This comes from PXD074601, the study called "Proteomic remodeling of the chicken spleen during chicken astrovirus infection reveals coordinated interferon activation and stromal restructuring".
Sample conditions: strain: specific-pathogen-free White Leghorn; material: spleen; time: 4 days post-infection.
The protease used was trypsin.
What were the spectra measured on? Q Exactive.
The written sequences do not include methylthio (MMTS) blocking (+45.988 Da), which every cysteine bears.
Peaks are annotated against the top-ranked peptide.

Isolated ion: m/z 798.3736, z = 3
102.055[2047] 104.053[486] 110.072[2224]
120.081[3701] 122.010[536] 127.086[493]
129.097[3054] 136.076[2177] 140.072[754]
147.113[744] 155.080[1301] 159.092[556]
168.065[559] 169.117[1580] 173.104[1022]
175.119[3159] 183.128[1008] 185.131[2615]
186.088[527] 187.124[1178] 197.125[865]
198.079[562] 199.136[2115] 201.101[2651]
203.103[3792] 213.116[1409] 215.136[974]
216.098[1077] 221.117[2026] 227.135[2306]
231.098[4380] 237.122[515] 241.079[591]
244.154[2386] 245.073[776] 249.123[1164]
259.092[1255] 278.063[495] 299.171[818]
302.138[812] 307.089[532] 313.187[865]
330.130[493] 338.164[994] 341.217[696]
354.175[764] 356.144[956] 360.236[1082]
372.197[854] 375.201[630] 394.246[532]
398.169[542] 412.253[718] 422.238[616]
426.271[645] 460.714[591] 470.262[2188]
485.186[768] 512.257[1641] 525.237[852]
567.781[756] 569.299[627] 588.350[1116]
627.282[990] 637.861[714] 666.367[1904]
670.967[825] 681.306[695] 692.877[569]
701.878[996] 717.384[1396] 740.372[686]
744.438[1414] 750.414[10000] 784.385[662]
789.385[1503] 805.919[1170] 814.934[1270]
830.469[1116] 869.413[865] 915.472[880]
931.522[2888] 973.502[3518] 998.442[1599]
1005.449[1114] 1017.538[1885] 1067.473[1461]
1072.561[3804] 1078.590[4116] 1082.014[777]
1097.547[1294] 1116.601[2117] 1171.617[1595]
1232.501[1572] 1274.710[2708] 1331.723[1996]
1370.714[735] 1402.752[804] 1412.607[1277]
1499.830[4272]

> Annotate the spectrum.
102.06	imm E
120.08	imm F
175.12	y1
186.09	internal AGG
203.10	a2
231.10	b2
278.06	internal GCA
302.14	b3
330.13	internal AEE
356.14	internal EEP
360.24	y3
398.17	b5-H2O
422.24	internal PAGPV
588.35	y5
637.86	y11²⁺
666.37	y12²⁺
692.88	y13-H2O²⁺
701.88	y13²⁺
717.38	y6
750.41	y14²⁺
805.92	y15-H2O²⁺
814.93	y15²⁺
830.47	y7
931.52	y8
1078.59	y9
1082.01	y21²⁺
1274.71	y11
1331.72	y12
1402.75	y13
1499.83	y14

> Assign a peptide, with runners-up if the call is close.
{"TEAGGCAEEPAGPVFTLEEVGKR": "firm, 99%"}

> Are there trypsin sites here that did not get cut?
After K22; 1 in total.

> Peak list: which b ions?
b2 and b3.

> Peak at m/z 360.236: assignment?
At m/z 360.236 the ion is y3, which denotes the last 3 residues (GKR), charge 1+.

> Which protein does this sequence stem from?
Cytochrome b5 type B (CYB5B, A0A8V0XSW8), residues 7 to 29.